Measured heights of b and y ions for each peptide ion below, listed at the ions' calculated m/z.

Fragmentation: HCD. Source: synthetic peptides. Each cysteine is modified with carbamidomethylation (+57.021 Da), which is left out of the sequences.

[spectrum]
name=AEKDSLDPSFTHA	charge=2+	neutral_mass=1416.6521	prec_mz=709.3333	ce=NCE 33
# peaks
x=201.087 | I=9 | ann=b2+
x=227.114 | I=48 | ann=y2+
x=328.162 | I=20 | ann=y3+
x=329.182 | I=3 | ann=b3+
x=444.209 | I=21 | ann=b4+
x=475.230 | I=7 | ann=y4+
x=531.241 | I=7 | ann=b5+
x=562.262 | I=6 | ann=y5+
x=609.293 | I=31 | ann=y11++
x=644.325 | I=8 | ann=b6+
x=659.315 | I=100 | ann=y6+
x=664.810 | I=4 | ann=b12++
x=673.815 | I=5 | ann=y12++
x=759.352 | I=24 | ann=b7+
x=774.342 | I=18 | ann=y7+
x=887.426 | I=8 | ann=y8+
x=943.437 | I=3 | ann=b9+
x=974.458 | I=17 | ann=y9+
x=1089.485 | I=26 | ann=y10+
x=1090.505 | I=13 | ann=b10+
x=1191.553 | I=4 | ann=b11+
x=1217.580 | I=5 | ann=y11+

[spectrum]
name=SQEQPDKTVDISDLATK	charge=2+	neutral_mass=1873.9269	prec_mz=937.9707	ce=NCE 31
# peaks
x=147.113 | I=22 | ann=y1+
x=216.098 | I=91 | ann=b2+
x=248.160 | I=63 | ann=y2+
x=319.198 | I=20 | ann=y3+
x=345.140 | I=65 | ann=b3+
x=432.282 | I=51 | ann=y4+
x=473.199 | I=31 | ann=b4+
x=722.334 | I=18 | ann=b13++
x=747.425 | I=22 | ann=y7+
x=765.904 | I=19 | ann=y14++
x=830.425 | I=33 | ann=y15++
x=862.452 | I=20 | ann=y8+
x=1128.517 | I=24 | ann=b10+
x=1402.742 | I=100 | ann=y13+
x=1443.660 | I=25 | ann=b13+

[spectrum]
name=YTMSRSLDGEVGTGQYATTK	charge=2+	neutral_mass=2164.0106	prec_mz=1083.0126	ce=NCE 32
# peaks
x=147.113 | I=16 | ann=y1+
x=248.160 | I=27 | ann=y2+
x=265.118 | I=4 | ann=b2+
x=349.208 | I=44 | ann=y3+
x=420.245 | I=32 | ann=y4+
x=583.309 | I=22 | ann=y5+
x=639.292 | I=5 | ann=b5+
x=726.324 | I=7 | ann=b6+
x=727.833 | I=6 | ann=b14++
x=768.389 | I=7 | ann=y7+
x=791.862 | I=16 | ann=b15++
x=839.408 | I=7 | ann=b7+
x=873.394 | I=7 | ann=b16++
x=908.912 | I=6 | ann=b17++
x=926.458 | I=26 | ann=y9+
x=954.435 | I=100 | ann=b8+
x=1025.526 | I=7 | ann=y10+
x=1140.499 | I=26 | ann=b10+
x=1211.590 | I=52 | ann=y12+
x=1239.567 | I=29 | ann=b11+
x=1454.658 | I=5 | ann=b14+
x=1582.717 | I=6 | ann=b15+

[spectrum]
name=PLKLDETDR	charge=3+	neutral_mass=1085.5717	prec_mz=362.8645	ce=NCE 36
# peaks
x=170.123 | I=1 | ann=b3++
x=175.119 | I=100 | ann=y1+
x=196.100 | I=1 | ann=y3++
x=211.144 | I=14 | ann=b2+
x=226.665 | I=1 | ann=b4++
x=284.179 | I=2 | ann=b5++
x=290.146 | I=29 | ann=y2+
x=339.239 | I=5 | ann=b3+
x=391.194 | I=54 | ann=y3+
x=438.725 | I=7 | ann=y7++
x=452.323 | I=8 | ann=b4+
x=520.236 | I=60 | ann=y4+
x=567.350 | I=1 | ann=b5+
x=635.263 | I=49 | ann=y5+
x=748.347 | I=68 | ann=y6+
x=876.442 | I=6 | ann=y7+

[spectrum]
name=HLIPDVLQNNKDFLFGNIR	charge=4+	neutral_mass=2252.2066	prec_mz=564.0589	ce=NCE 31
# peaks
x=175.119 | I=20 | ann=y1+
x=251.150 | I=30 | ann=b2+
x=303.672 | I=12 | ann=y5++
x=364.234 | I=43 | ann=b3+
x=402.246 | I=7 | ann=y3+
x=459.267 | I=67 | ann=y4+
x=555.309 | I=12 | ann=y9++
x=576.314 | I=28 | ann=b5+
x=606.336 | I=100 | ann=y5+
x=612.330 | I=12 | ann=y10++
x=669.352 | I=12 | ann=y11++
x=675.382 | I=49 | ann=b6+
x=694.370 | I=42 | ann=b12++
x=719.420 | I=12 | ann=y6+
x=733.381 | I=20 | ann=y12++
x=767.904 | I=30 | ann=b13++
x=788.466 | I=11 | ann=b7+
x=789.923 | I=13 | ann=y13++
x=824.446 | I=5 | ann=b14++
x=866.488 | I=8 | ann=y7+
x=916.525 | I=16 | ann=b8+
x=981.515 | I=13 | ann=y8+

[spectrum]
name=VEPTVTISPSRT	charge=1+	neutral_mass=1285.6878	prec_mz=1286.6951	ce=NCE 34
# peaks
x=229.118 | I=4 | ann=b2+
x=276.167 | I=3 | ann=y2+
x=326.171 | I=1 | ann=b3+
x=363.199 | I=3 | ann=y3+
x=427.219 | I=4 | ann=b4+
x=460.251 | I=15 | ann=y4+
x=526.287 | I=5 | ann=b5+
x=547.283 | I=10 | ann=y5+
x=627.335 | I=10 | ann=b6+
x=660.367 | I=7 | ann=y6+
x=740.419 | I=4 | ann=b7+
x=761.415 | I=6 | ann=y7+
x=827.451 | I=4 | ann=b8+
x=860.484 | I=5 | ann=y8+
x=961.531 | I=1 | ann=y9+
x=1058.584 | I=100 | ann=y10+
x=1167.637 | I=17 | ann=b11+
x=1187.627 | I=1 | ann=y11+

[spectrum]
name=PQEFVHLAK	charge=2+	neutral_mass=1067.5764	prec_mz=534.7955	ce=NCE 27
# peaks
x=147.113 | I=44 | ann=y1+
x=218.150 | I=33 | ann=y2+
x=226.119 | I=100 | ann=b2+
x=331.234 | I=20 | ann=y3+
x=355.161 | I=36 | ann=b3+
x=369.682 | I=26 | ann=b6++
x=461.743 | I=41 | ann=b8++
x=468.293 | I=20 | ann=y4+
x=486.269 | I=35 | ann=y8++
x=502.230 | I=8 | ann=b4+
x=567.361 | I=14 | ann=y5+
x=601.298 | I=15 | ann=b5+
x=714.430 | I=22 | ann=y6+
x=738.357 | I=12 | ann=b6+
x=843.472 | I=88 | ann=y7+
x=922.478 | I=11 | ann=b8+
x=971.531 | I=30 | ann=y8+